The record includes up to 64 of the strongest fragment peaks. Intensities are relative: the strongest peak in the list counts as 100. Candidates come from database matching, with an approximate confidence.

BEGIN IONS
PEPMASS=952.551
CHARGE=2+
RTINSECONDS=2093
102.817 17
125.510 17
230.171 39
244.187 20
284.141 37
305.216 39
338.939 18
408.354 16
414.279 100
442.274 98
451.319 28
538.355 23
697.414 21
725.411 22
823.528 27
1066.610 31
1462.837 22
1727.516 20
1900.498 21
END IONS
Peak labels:
284.141 internal PW
305.216 tag ion
414.279 a1
442.274 b1
451.319 y1
538.355 y2
697.414 a3
725.411 b3
823.528 y5
1066.610 y8
1462.837 y11
Putative peptide: (+304.21)-HPWIAGDTALSK(+304.21) (prob. 0.99)
Mods: a TMTpro tag on the N-terminus and a TMTpro tag on K12 | Calculated mass: 1903.0813 Da | Matched intensity: 73% | Bond coverage: 6 of 11 | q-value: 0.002 | From protein: Calcium/calmodulin-dependent protein kinase type 1D (Camk1d, Q8BW96) | Protein positions: 276-287 | Protein's organism: Mus musculus | Observed mass: 1903.087 Da

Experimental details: The sample derives from Mus musculus. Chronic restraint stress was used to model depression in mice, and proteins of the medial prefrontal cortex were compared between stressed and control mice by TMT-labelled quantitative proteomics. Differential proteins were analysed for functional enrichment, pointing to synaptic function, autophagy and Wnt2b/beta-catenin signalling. Recorded for this sample: material: medial prefrontal cortex. Proteolysis: trypsin. Measurements were performed with Orbitrap Fusion Lumos as the instrument.